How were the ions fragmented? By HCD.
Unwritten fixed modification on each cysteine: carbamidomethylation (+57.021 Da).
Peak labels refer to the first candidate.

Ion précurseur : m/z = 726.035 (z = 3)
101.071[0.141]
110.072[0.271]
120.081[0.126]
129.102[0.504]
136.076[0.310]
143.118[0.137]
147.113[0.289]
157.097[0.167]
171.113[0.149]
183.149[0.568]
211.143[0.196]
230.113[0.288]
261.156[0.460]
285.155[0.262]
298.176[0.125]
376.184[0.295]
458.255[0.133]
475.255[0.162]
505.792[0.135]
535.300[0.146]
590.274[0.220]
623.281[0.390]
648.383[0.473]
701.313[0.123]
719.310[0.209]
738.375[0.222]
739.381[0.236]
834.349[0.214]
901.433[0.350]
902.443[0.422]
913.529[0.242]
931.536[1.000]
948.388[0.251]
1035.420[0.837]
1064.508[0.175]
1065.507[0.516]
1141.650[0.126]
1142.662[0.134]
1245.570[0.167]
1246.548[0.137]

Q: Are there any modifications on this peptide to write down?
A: No.

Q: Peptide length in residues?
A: Residue count: 20.

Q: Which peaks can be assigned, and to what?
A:
147.113,y(1)+ +K
261.156,y(2)+ +N
376.184,y(3)+ +D
475.255,y(4)+ +V
590.274,y(5)+ +D
719.310,y(6)+ +E
834.349,y(7)+ +D
948.388,y(8)+ +N
1035.420,y(9)+ +S
1245.570,y(11)+ +PI
623.281,y(11)++
171.113,b(2)+ +IG
285.155,b(3)+ +N
648.383,b(6)+ +LLH
931.536,b(9)+ +PSV
129.102,y(1)-H2O+
701.313,y(6)-H2O+
913.529,b(9)-H2O+
505.792,b(10)-H2O++
143.118,a(2)+
183.149,internal PI-CO
211.143,internal PI
298.176,internal PIS
110.072,imm H

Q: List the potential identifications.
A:
1. IGNLLHPSVPISNDEDVDNK - 98%

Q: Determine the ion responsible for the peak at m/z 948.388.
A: The m/z 948.388 peak is y(8)+, meaning the last 8 residues (NDEDVDNK), charge 1+.

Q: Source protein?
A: Serine--tRNA ligase, cytoplasmic (SARS1, P49591), residues 135 to 154.

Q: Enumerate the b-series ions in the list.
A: b2, b3, b6 and b9.

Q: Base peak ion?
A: m/z 931.536 is assigned as b(9)+, that is, the first 9 residues (IGNLLHPSV), charge 1+.